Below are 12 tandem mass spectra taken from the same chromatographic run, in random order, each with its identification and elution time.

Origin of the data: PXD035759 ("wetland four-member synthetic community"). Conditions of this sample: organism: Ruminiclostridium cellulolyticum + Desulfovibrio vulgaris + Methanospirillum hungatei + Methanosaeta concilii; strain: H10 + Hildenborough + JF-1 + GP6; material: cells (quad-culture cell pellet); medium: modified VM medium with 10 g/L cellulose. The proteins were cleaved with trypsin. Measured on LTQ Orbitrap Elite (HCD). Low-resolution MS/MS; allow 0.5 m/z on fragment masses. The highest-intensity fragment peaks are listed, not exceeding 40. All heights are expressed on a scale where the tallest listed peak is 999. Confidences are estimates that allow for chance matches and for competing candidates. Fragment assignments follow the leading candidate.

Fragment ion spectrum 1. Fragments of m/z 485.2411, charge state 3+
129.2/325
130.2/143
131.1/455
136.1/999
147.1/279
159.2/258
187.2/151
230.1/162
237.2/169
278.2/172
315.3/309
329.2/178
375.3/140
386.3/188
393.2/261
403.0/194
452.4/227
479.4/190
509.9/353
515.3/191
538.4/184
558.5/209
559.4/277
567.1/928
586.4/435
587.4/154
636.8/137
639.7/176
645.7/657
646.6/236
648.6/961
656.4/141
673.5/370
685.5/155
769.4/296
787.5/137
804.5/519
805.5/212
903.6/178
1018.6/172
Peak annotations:
* 147.1 = y1
* 559.4 = y5
* 673.5 = y6
* 804.5 = y7
* 403.0 = y7²⁺
* 903.6 = y8
* 452.4 = y8²⁺
* 1018.6 = y9
* 509.9 = y9²⁺
* 567.1 = y10²⁺
* 648.6 = y11²⁺
* 159.2 = b2
* 129.2 = y1-H2O
* 656.4 = y6-NH3
* 787.5 = y7-NH3
* 131.1 = a2
* 479.4 = parent-H2O³⁺
* 136.1 = imm Y
* 805.5 = y7 13C
Candidate: GTYNDVMNGLNKK
Match confidence: near certain, 99%
Competing matches: none in contention
tR = 25.1 min

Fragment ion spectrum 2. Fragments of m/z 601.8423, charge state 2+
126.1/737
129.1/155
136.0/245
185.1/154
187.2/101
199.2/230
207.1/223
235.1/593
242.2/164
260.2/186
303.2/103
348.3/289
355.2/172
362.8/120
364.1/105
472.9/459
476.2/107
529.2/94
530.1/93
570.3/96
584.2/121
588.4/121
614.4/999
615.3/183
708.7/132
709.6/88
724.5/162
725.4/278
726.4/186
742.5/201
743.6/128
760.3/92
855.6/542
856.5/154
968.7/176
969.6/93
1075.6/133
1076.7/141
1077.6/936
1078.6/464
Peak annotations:
* 260.2 = y2
* 614.4 = y6
* 742.5 = y7
* 855.6 = y8
* 968.7 = y9
* 235.1 = b2
* 348.3 = b3
* 129.1 = y1-H2O
* 242.2 = y2-H2O
* 724.5 = y7-H2O
* 725.4 = y7-NH3
* 362.8 = y7-H2O²⁺
* 207.1 = a2
* 615.3 = y6 13C
* 856.5 = y8 13C
* 969.6 = y9 13C
Candidate: YAIIQPAADLK
Match confidence: near certain, 99%
Competing matches: none in contention
tR = 32.1 min

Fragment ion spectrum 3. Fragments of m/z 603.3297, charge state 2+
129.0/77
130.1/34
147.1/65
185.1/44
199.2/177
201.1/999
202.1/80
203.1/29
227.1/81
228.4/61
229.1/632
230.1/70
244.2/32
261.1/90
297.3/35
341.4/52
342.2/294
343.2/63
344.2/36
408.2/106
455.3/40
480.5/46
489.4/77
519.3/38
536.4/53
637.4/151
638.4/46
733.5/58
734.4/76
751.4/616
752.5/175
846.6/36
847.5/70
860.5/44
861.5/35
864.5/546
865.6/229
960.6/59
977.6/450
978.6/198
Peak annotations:
* 147.1 = y1
* 261.1 = y2
* 408.2 = y3
* 536.4 = y4
* 637.4 = y5
* 751.4 = y6
* 864.5 = y7
* 977.6 = y8
* 489.4 = y8²⁺
* 229.1 = b2
* 342.2 = b3
* 455.3 = b4
* 244.2 = y2-NH3
* 519.3 = y4-NH3
* 733.5 = y6-H2O
* 734.4 = y6-NH3
* 846.6 = y7-H2O
* 847.5 = y7-NH3
* 960.6 = y8-NH3
* 201.1 = a2
* 638.4 = y5 13C
* 752.5 = y6 13C
* 865.6 = y7 13C
* 978.6 = y8 13C
Candidate: DILLNTQFNK
Match confidence: near certain, 99%
Competing matches: none in contention
tR = 35.0 min

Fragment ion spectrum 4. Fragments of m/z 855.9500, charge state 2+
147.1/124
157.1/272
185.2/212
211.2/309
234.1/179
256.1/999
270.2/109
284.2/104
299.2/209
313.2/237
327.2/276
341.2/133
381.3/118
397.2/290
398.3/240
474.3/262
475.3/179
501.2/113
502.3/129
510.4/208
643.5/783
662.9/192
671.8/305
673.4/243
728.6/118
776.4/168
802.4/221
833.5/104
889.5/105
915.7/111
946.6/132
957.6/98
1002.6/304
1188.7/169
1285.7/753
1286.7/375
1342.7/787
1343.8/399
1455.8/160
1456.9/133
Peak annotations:
* 147.1 = y1
* 234.1 = y2
* 397.2 = y3
* 510.4 = y4
* 673.4 = y5
* 802.4 = y6
* 915.7 = y7
* 1002.6 = y8
* 1188.7 = y10
* 1285.7 = y11
* 643.5 = y11²⁺
* 1342.7 = y12
* 671.8 = y12²⁺
* 1455.8 = y13
* 728.6 = y13²⁺
* 157.1 = b2
* 256.1 = b3
* 662.9 = y12-H2O²⁺
* 341.2 = a4
* 1286.7 = y11 13C
* 1343.8 = y12 13C
* 1456.9 = y13 13C
Candidate: GVVLGPGESLEYIYSK
Match confidence: near certain, 99%
Competing matches: none in contention
tR = 46.5 min

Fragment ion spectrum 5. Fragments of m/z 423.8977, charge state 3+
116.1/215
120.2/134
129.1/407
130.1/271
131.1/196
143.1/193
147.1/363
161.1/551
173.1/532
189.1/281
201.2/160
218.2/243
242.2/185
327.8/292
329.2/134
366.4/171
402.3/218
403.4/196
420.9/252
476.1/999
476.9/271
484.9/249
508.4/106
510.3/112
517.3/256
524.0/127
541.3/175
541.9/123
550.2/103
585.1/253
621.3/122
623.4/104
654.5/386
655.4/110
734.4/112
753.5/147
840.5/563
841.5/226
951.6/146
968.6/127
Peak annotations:
* 147.1 = y1
* 218.2 = y2
* 402.3 = y4
* 517.3 = y5
* 654.5 = y6
* 327.8 = y6²⁺
* 840.5 = y8
* 420.9 = y8²⁺
* 968.6 = y9
* 484.9 = y9²⁺
* 541.3 = y10²⁺
* 585.1 = y11²⁺
* 189.1 = b2
* 129.1 = y1-H2O
* 201.2 = y2-NH3
* 951.6 = y9-NH3
* 161.1 = a2
* 753.5 = y7 or b7
* 655.4 = y6 13C
* 841.5 = y8 13C
Candidate: TSLQSVHDALAK
Match confidence: near certain, 99%
Competing matches: none in contention
tR = 23.2 min

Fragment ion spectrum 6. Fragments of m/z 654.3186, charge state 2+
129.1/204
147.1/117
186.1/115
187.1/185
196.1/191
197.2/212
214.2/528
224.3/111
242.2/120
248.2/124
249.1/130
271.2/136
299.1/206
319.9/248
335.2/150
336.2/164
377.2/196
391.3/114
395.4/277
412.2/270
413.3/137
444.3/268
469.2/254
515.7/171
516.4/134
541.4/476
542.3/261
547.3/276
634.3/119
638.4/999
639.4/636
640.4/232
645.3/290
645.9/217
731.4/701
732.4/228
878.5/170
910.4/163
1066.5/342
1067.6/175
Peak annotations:
* 147.1 = y1
* 335.2 = y3
* 547.3 = y5
* 634.3 = y6
* 731.4 = y7
* 878.5 = y8
* 1066.5 = y10
* 242.2 = b2
* 129.1 = y1-H2O
* 224.3 = b2-H2O
* 412.2 = b4-H2O
* 214.2 = a2
* 645.3 = parent-H2O²⁺
* 732.4 = y7 13C
* 1067.6 = y10 13C
Candidate: QISTFPSPDGMK
Match confidence: near certain, 99%
Competing matches: none in contention
tR = 28.6 min

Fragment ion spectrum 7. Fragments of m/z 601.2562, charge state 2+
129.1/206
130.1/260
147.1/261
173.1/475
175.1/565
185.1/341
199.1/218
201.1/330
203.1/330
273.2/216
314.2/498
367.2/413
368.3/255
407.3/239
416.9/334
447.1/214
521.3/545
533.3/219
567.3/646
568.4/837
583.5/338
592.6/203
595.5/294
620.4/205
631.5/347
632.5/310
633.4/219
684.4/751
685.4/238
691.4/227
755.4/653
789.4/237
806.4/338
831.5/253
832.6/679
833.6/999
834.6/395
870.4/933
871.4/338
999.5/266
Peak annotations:
* 147.1 = y1
* 407.3 = y3
* 521.3 = y4
* 684.4 = y5
* 755.4 = y6
* 870.4 = y7
* 999.5 = y8
* 203.1 = b2
* 447.1 = b4
* 129.1 = y1-H2O
* 130.1 = y1-NH3
* 185.1 = b2-H2O
* 314.2 = b3-H2O
* 175.1 = a2
* 592.6 = parent-H2O²⁺
* 685.4 = y5 13C
* 871.4 = y7 13C
Candidate: DSEDAYNM[+15.9949]LK
Match confidence: near certain, 99%
Competing matches: none in contention
tR = 18.4 min

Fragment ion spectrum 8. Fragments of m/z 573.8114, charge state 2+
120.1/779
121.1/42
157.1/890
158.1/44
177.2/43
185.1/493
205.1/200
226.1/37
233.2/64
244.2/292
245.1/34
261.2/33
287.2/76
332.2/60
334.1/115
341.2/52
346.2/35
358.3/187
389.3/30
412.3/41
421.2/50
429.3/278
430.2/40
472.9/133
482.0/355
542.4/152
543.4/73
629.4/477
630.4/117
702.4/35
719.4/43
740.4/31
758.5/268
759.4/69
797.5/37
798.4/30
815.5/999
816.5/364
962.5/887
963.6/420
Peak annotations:
* 244.2 = y2
* 358.3 = y3
* 429.3 = y4
* 542.4 = y5
* 629.4 = y6
* 758.5 = y7
* 815.5 = y8
* 962.5 = y9
* 482.0 = y9²⁺
* 185.1 = b2
* 332.2 = b3
* 389.3 = b4
* 226.1 = y2-H2O
* 341.2 = y3-NH3
* 412.3 = y4-NH3
* 740.4 = y7-H2O
* 797.5 = y8-H2O
* 472.9 = y9-H2O²⁺
* 157.1 = a2
* 120.1 = imm F
* 430.2 = y4 13C
* 543.4 = y5 13C
* 630.4 = y6 13C
* 759.4 = y7 13C
* 816.5 = y8 13C
* 963.6 = y9 13C
Candidate: ALFGESIANPK
Match confidence: near certain, 99%
Competing matches: none in contention
tR = 30.2 min

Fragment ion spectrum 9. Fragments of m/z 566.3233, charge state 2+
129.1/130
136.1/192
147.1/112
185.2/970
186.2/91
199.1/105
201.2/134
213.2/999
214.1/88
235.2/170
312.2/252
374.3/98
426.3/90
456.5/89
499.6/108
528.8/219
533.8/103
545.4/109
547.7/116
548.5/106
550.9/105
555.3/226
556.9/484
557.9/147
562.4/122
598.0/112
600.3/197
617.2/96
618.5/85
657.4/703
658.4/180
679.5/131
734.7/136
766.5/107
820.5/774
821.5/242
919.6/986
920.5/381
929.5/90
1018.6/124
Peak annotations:
* 147.1 = y1
* 374.3 = y4
* 600.3 = y6
* 657.4 = y7
* 820.5 = y8
* 919.6 = y9
* 1018.6 = y10
* 213.2 = b2
* 312.2 = b3
* 129.1 = y1-H2O
* 185.2 = a2
* 556.9 = parent-H2O²⁺
* 136.1 = imm Y
* 658.4 = y7 13C
* 821.5 = y8 13C
* 920.5 = y9 13C
Candidate: IVVYGPEGIGK
Match confidence: near certain, 99%
Competing matches: none in contention
tR = 28.1 min

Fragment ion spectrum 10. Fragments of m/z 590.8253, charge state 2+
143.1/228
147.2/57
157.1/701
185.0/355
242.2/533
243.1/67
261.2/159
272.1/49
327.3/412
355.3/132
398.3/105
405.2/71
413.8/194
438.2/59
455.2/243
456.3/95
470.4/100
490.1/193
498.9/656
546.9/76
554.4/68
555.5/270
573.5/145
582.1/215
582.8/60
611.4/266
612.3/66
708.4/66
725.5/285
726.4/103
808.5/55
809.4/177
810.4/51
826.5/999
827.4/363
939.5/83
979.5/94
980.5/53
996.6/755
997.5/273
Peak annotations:
* 147.2 = y1
* 261.2 = y2
* 398.3 = y3
* 455.2 = y4
* 554.4 = y5
* 611.4 = y6
* 725.5 = y7
* 826.5 = y8
* 413.8 = y8²⁺
* 939.5 = y9
* 470.4 = y9²⁺
* 996.6 = y10
* 498.9 = y10²⁺
* 555.5 = y11²⁺
* 185.0 = b2
* 242.2 = b3
* 355.3 = b4
* 808.5 = y8-H2O
* 809.4 = y8-NH3
* 979.5 = y10-NH3
* 157.1 = a2
* 327.3 = a4
* 582.1 = parent-H2O²⁺
* 612.3 = y6 13C
* 810.4 = y8-NH3 13C
* 827.4 = y8 13C
* 980.5 = y10-NH3 13C
* 997.5 = y10 13C
Candidate: ALGITNGVGHNK
Match confidence: near certain, 99%
Competing matches: none in contention
tR = 14.4 min

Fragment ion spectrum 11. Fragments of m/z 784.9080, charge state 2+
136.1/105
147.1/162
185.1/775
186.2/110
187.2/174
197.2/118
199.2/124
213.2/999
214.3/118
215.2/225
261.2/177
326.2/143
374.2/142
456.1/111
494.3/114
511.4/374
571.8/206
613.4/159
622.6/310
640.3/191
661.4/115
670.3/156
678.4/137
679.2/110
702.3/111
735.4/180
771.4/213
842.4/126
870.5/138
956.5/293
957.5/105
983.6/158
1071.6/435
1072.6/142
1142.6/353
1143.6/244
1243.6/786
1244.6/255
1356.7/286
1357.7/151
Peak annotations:
* 147.1 = y1
* 261.2 = y2
* 374.2 = y3
* 511.4 = y4
* 640.3 = y5
* 771.4 = y6
* 842.4 = y7
* 956.5 = y8
* 1071.6 = y9
* 1142.6 = y10
* 571.8 = y10²⁺
* 1243.6 = y11
* 622.6 = y11²⁺
* 1356.7 = y12
* 735.4 = y13²⁺
* 213.2 = b2
* 326.2 = b3
* 613.4 = b6
* 494.3 = y4-NH3
* 185.1 = a2
* 957.5 = y8 13C
* 1072.6 = y9 13C
* 1143.6 = y10 13C
* 1244.6 = y11 13C
* 1357.7 = y12 13C
Candidate: VLITADNAMEHLNK
Match confidence: near certain, 99%
Competing matches: none in contention
tR = 29.9 min

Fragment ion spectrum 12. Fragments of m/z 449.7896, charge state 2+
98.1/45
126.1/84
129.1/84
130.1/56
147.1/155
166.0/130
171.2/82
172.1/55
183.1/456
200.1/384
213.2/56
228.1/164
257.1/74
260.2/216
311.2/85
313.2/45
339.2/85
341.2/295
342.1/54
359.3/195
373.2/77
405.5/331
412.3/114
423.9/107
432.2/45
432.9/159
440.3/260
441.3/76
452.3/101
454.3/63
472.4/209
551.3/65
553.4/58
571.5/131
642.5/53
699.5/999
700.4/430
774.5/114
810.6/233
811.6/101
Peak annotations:
* 147.1 = y1
* 260.2 = y2
* 359.3 = y3
* 472.4 = y4
* 571.5 = y5
* 642.5 = y6
* 699.5 = y7
* 200.1 = b2
* 257.1 = b3
* 129.1 = y1-H2O
* 341.2 = y3-H2O
* 454.3 = y4-H2O
* 553.4 = y5-H2O
* 810.6 = y8-NH3
* 183.1 = b2-NH3
* 311.2 = b4-NH3
* 700.4 = y7 13C
* 811.6 = y8-NH3 13C
Candidate: AQGAVLVLK
Match confidence: near certain, 99%
Competing matches: none in contention
tR = 23.0 min